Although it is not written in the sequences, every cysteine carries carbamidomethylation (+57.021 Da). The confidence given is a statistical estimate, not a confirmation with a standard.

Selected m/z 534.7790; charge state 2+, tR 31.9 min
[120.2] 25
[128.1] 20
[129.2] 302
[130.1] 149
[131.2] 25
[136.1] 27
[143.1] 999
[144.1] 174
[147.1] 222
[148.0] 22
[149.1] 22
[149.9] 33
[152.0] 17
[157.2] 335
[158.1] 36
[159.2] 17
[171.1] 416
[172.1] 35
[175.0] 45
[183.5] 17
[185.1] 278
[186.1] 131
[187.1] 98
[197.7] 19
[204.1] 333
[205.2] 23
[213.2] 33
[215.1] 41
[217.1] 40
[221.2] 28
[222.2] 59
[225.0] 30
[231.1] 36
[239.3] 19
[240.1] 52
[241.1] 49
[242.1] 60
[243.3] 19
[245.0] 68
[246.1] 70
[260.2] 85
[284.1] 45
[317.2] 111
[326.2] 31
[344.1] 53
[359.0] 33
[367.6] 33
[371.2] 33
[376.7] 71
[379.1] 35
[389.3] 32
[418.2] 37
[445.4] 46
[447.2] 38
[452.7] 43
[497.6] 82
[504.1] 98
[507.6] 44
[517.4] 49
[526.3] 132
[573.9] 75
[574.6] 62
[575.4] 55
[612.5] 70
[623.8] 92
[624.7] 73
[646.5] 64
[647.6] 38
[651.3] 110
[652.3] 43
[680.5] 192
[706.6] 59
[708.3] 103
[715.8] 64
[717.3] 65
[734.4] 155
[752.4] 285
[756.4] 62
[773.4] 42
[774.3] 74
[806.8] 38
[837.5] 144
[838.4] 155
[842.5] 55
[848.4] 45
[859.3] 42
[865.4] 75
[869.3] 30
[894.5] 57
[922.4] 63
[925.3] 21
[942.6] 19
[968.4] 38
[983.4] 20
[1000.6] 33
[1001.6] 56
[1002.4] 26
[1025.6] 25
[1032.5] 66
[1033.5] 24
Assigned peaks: y1 +K (147.1), y2 +G (204.1), y3 +L (317.2), y4 +T (418.2), b4 (504.1), b5 +F (651.3), b6 +T (752.4), b7 +L (865.4), b8 +G (922.4), b6-H2O (734.4), b7-NH3 (848.4), a1 (129.2), a2 (260.2), b5 isotope (652.3)
Possible sequences: {"RMSEFTLGK": "confident"}
Formula: C46H77N13O14S
Theoretical neutral mass: 1067.5434 Da
Precursor mass error: +0.1 ppm
Explained intensity: 23%
Bond coverage: 5 of 8
Precursor neutral mass: 1067.543 Da
Order not fixed by the main ion series: R1-E4

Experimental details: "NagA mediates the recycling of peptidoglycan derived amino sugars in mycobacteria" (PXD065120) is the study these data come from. In terms of species, the sample is from Mycolicibacterium smegmatis. Recorded for this sample: material: whole cells; medium: Middlebrook 7H9; time: mid-exponential phase (OD600 0.8); genotype: wild type. Digested with trypsin. The instrument used was Orbitrap Fusion. Fragments were measured at unit resolution, so match them within 0.5 m/z.